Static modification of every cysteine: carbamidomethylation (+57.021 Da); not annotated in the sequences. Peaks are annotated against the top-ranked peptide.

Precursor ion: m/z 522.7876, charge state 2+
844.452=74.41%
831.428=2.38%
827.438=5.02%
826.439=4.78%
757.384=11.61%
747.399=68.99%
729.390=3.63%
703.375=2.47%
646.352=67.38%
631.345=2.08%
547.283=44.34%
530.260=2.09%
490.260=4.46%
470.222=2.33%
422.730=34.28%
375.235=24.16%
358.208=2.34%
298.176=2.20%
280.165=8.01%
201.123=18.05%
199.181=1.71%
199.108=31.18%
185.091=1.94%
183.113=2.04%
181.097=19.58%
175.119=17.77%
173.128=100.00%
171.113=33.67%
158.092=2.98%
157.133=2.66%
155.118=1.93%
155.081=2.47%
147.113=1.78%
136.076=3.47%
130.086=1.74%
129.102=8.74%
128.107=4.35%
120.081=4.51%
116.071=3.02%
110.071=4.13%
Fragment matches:
  175.119 y(1)
  375.235 y(3)
  490.260 y(4)
  547.283 y(5)
  646.352 y(6)
  747.399 y(7)
  844.452 y(8)
  422.730 y(8)++
  201.123 b(2)
  298.176 b(3)
  158.092 y(1)-NH3
  358.208 y(3)-NH3
  530.260 y(5)-NH3
  729.390 y(7)-H2O
  826.439 y(8)-H2O
  183.113 b(2)-H2O
  280.165 b(3)-H2O
  173.128 a(2)
  171.113 PT-CO internal
  181.097 PT-H2O internal
  199.108 PT internal
  470.222 PTVGD internal
  827.438 y(8)-H2O 13C
Assignment: TVPTVGDSLR, confident, 99%
Chemical formula: C44H77N13O16; Matched intensity: 90%; Backbone bonds with an ion: 7 of 9; From protein: D,D-heptose 1,7-bisphosphate phosphatase (gmhB, Q1LR95); Protein's organism: Cupriavidus metallidurans; Order taken from the database: T1-V2, S8-L9

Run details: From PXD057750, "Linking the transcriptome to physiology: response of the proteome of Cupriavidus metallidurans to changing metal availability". The sample was obtained from Cupriavidus metallidurans CH34. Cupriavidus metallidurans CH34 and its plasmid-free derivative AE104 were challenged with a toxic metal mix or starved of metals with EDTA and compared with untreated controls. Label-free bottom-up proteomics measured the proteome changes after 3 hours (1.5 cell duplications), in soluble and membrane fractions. The sample: medium: Tris-buffered mineral salt medium with sodium gluconate. Enzyme used for proteolysis: trypsin. The instrument was Orbitrap Exploris 480, and the fragmentation method was HCD.